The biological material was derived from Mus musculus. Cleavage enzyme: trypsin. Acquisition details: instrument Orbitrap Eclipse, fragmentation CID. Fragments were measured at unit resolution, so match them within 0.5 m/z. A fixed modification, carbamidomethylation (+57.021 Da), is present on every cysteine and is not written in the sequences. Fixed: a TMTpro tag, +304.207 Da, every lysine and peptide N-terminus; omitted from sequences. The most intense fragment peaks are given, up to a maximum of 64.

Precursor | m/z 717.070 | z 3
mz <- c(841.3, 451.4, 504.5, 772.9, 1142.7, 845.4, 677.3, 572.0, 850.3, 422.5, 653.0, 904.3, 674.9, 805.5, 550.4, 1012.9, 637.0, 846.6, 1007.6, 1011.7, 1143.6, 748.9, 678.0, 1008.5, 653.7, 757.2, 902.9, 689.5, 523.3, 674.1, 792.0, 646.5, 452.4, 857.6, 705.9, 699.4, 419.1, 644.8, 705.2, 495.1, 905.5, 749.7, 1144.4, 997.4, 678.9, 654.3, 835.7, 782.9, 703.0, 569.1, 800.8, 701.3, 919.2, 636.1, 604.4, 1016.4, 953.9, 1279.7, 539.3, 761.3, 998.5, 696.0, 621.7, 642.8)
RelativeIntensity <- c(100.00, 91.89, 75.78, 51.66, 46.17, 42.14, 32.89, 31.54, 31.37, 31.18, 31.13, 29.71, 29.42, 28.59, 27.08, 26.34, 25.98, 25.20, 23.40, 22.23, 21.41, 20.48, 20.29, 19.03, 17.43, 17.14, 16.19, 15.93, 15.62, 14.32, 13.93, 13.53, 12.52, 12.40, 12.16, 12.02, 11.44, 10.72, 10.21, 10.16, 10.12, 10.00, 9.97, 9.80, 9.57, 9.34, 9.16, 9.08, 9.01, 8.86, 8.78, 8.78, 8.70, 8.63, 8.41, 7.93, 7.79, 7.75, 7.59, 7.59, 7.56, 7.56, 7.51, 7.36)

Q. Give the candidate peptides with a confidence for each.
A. FAPPQPAEPWSSVK
Confidence: almost certain

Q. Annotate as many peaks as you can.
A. [(451.4, "y1"), (504.5, "y6++"), (523.3, "b2"), (550.4, "y2"), (569.1, "y7++"), (572.0, "b8++"), (604.4, "y8++"), (653.0, "y9++"), (845.4, "b5"), (850.3, "b13++"), (1007.6, "y6"), (1008.5, "y6 isotope"), (1142.7, "b8"), (1143.6, "b8 isotope")]

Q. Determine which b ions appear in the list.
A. b2, b5, b8 and b13.

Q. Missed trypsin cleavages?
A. It has none.

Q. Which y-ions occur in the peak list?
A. y1, y2, y6, y7, y8 and y9.

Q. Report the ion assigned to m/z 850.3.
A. The signal at m/z 850.3 is annotated b13++: the first 13 residues (FAPPQPAEPWSSV), charge 2+.